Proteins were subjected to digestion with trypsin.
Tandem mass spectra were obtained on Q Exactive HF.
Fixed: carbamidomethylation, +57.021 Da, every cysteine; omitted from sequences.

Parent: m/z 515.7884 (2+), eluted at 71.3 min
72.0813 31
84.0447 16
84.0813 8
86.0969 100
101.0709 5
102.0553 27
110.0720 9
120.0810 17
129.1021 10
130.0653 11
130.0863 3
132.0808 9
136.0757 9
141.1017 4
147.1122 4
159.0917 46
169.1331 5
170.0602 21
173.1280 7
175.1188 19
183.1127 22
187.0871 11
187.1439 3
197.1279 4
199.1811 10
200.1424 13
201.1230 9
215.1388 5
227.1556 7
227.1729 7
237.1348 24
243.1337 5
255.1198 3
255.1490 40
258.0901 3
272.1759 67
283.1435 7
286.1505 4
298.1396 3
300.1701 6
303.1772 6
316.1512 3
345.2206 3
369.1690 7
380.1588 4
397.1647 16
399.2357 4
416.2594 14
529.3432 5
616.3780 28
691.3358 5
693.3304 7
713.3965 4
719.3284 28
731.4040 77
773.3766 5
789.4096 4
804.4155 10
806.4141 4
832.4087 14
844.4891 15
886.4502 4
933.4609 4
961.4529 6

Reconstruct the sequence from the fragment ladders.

With a charge of 2+, the precursor at m/z 515.7884 amounts to 1029.562 Da as a neutral molecule.

Here is the y series, read from the C-terminus and starting from water plus a proton (19.018):
y1 175.1188: +156.1010 = R
y2 303.1772: +128.0584 = Q
y3 416.2594: +113.0822 = L/I
y4 529.3432: +113.0838 = L/I
y5 616.3780: +87.0348 = S
y6 731.4040: +115.0260 = D
y7 844.4891: +113.0851 = L/I
Whole peptide (MH+) minus the last y ion: 186.08 = W

The match is the peptide WIDSIIQR. Its calculated mass is 1029.561 Da. Note that the steps do not separate L from I.

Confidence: 99%
Explained peaks: [(84.0447, "imm Q-NH3"), (86.0969, "imm L/I"), (101.0709, "imm Q"), (159.0917, "imm W"), (173.1280, "int. SI-CO"), (175.1188, "y1"), (183.1127, "int. SI-H2O"), (199.1811, "int. II-CO"), (201.1230, "int. SI"), (227.1729, "int. II"), (272.1759, "a2"), (286.1505, "y2-NH3"), (298.1396, "int. IDS-H2O"), (300.1701, "b2"), (303.1772, "y2"), (316.1512, "int. IDS"), (399.2357, "y3-NH3"), (416.2594, "y3"), (529.3432, "y4"), (616.3780, "y5"), (713.3965, "y6-H2O"), (731.4040, "y6"), (844.4891, "y7")]